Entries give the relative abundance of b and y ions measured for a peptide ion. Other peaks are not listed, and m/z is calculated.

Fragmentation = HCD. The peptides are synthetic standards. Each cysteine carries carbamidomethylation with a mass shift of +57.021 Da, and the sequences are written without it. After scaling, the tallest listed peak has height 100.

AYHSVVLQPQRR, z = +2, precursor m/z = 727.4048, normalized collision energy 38
175.119; 100% (y1),
372.167; 88% (b3),
448.775; 8% (y7²⁺),
459.199; 44% (b4),
541.825; 13% (y9²⁺),
556.331; 18% (y4),
558.267; 21% (b5),
610.355; 64% (y10²⁺),
657.336; 16% (b6),
684.390; 11% (y5),
691.886; 14% (y11²⁺),
770.420; 15% (b7),
797.474; 19% (y6),
896.542; 16% (y7),
995.611; 14% (y8),
1082.643; 31% (y9),
1279.691; 12% (b11)

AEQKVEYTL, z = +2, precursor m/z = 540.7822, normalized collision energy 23
132.102; 64% (y1),
201.087; 55% (b2),
233.150; 84% (y2),
329.146; 14% (b3),
343.179; 1% (b6²⁺),
396.213; 18% (y3),
424.711; 11% (b7²⁺),
440.742; 13% (y7²⁺),
457.241; 7% (b4),
475.235; 57% (b8²⁺),
505.264; 6% (y8²⁺),
525.255; 5% (y4),
556.309; 17% (b5),
624.324; 4% (y5),
685.352; 51% (b6),
752.419; 23% (y6),
848.415; 100% (b7),
880.477; 69% (y7),
949.463; 78% (b8)

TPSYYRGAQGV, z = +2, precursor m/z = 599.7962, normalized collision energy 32
118.086; 7% (y1),
175.108; 13% (y2),
199.108; 24% (b2),
286.140; 8% (b3),
303.166; 1% (y3),
448.717; 2% (b8²⁺),
449.203; 2% (b4),
512.746; 3% (b9²⁺),
541.257; 6% (b10²⁺),
549.272; 34% (y10²⁺),
587.326; 8% (y6),
750.389; 35% (y7),
768.367; 2% (b6),
896.426; 12% (b8),
913.453; 38% (y8),
1000.485; 100% (y9),
1024.485; 6% (b9),
1081.506; 4% (b10),
1097.537; 15% (y10)

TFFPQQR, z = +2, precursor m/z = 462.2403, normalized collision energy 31
175.119; 5% (y1),
249.123; 41% (b2),
264.648; 24% (y4²⁺),
303.178; 2% (y2),
338.182; 12% (y5²⁺),
396.192; 2% (b3),
431.236; 7% (y3),
528.289; 100% (y4),
675.357; 77% (y5),
822.426; 3% (y6)

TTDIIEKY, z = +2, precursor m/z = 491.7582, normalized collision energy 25
182.081; 15% (y1),
203.103; 49% (b2),
310.176; 22% (y2),
318.130; 27% (b3),
431.214; 15% (b4),
439.219; 21% (y3),
441.234; 5% (y7²⁺),
544.298; 6% (b5),
552.303; 39% (y4),
665.387; 22% (y5),
673.340; 4% (b6),
780.414; 100% (y6),
801.435; 2% (b7),
881.461; 16% (y7)

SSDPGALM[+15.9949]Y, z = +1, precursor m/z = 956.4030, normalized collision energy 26
329.117; 10% (y2),
442.201; 21% (y3),
444.173; 1% (b5),
513.238; 3% (y4),
515.210; 18% (b6),
570.259; 1% (y5),
628.294; 56% (b7),
667.312; 100% (y6),
775.329; 37% (b8),
782.339; 12% (y7)

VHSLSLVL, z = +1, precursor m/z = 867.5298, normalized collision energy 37
237.135; 100% (b2),
324.167; 48% (b3),
437.251; 5% (b4),
524.283; 10% (b5),
637.367; 7% (b6)

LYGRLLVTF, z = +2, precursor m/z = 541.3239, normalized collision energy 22
166.086; 33% (y1),
267.134; 79% (y2),
277.155; 10% (b2),
358.726; 2% (b6²⁺),
366.202; 9% (y3),
408.261; 6% (b7²⁺),
458.784; 27% (b8²⁺),
490.277; 3% (b4),
603.361; 3% (b5),
716.445; 25% (b6),
805.493; 39% (y7),
815.514; 100% (b7),
916.561; 37% (b8),
968.556; 11% (y8)

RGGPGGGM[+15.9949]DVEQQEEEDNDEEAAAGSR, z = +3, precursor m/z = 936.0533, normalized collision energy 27
175.119; 11% (y1),
214.130; 11% (b2),
262.151; 11% (y2),
271.151; 12% (b3),
319.172; 95% (y3),
343.656; 3% (b8²⁺),
368.204; 2% (b4),
390.210; 90% (y4),
401.169; 25% (b9²⁺),
425.226; 10% (b5),
450.703; 22% (b10²⁺),
461.247; 65% (y5),
482.247; 13% (b6),
510.223; 2% (y10²⁺),
515.225; 32% (b11²⁺),
532.284; 65% (y6),
539.268; 8% (b7),
579.254; 30% (b12²⁺),
632.258; 4% (y12²⁺),
643.283; 49% (b13²⁺),
661.326; 47% (y7),
686.304; 20% (b8),
696.779; 4% (y13²⁺),
707.804; 64% (b14²⁺),
761.300; 3% (y14²⁺),
772.326; 35% (b15²⁺),
790.369; 46% (y8),
801.331; 48% (b9),
825.330; 7% (y15²⁺),
836.847; 15% (b16²⁺),
889.359; 8% (y16²⁺),
894.360; 12% (b17²⁺),
900.399; 100% (b10),
905.396; 39% (y9),
951.382; 7% (b18²⁺),
953.880; 2% (y17²⁺),
1003.414; 3% (y18²⁺),
1008.895; 10% (b19²⁺),
1019.439; 41% (y10),
1029.442; 97% (b11),
1073.417; 7% (b20²⁺),
1134.466; 72% (y11),
1137.938; 12% (b21²⁺),
1157.500; 56% (b12),
1173.457; 11% (b22²⁺),
1191.467; 2% (y22²⁺),
1208.975; 6% (b23²⁺),
1244.494; 3% (b24²⁺),
1263.508; 49% (y12),
1268.504; 3% (y24²⁺),
1285.559; 26% (b13),
1297.015; 2% (y25²⁺),
1392.551; 43% (y13),
1414.602; 18% (b14),
1521.594; 29% (y14),
1543.644; 8% (b15),
1649.652; 8% (y15),
1672.687; 3% (b16),
1777.711; 2% (y16),
1787.714; 1% (b17),
1906.753; 2% (y17)